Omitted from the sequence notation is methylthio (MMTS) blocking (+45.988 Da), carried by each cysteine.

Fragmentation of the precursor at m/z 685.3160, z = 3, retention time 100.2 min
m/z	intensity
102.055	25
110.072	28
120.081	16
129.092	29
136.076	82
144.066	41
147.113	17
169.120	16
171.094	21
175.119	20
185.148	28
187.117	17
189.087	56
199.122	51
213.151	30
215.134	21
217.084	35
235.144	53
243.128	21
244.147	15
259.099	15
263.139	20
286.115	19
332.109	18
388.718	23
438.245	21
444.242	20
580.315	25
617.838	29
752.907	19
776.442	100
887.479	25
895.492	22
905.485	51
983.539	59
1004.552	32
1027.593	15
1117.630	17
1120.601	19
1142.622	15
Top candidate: DTSEDMEELVEPVAAHGPK
Match probability: 90%
Modified residues: none
Molecular formula: C86H136N22O34S
Calculated monoisotopic mass: 2052.9310 Da
Error: -2.3 ppm
Intensity explained: 41%
Bonds covered: 8 of 18
From protein: 26S proteasome non-ATPase regulatory subunit 1 (PSMD1, Q5F418)
Protein positions: 918-936
Organism: Gallus gallus
Ion assignments: 102.06 -> immonium E, 110.07 -> immonium H, 147.11 -> y1, 189.09 -> a2, 217.08 -> b2, 332.11 -> int(SED), 388.72 -> y8++, 438.25 -> y4, 444.24 -> y9-H2O++, 580.32 -> y6, 776.44 -> y8, 887.48 -> y9-H2O, 905.49 -> y9, 1004.55 -> y10, 1117.63 -> y11

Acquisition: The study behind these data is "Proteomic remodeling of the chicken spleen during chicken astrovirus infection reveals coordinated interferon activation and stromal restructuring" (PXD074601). Sample from Gallus gallus. Spleen homogenized in SDS buffer, FASP digestion with trypsin/LysC after TCEP reduction and MMTS alkylation; nanoAcquity UPLC RP-18 160 min gradient, Q Exactive, data-dependent top-12 MS/MS, label-free quantification. Recorded for this sample: strain: specific-pathogen-free White Leghorn; material: spleen; time: 4 days post-infection. Enzymatic digestion was performed using trypsin. The instrument in this experiment was Q Exactive.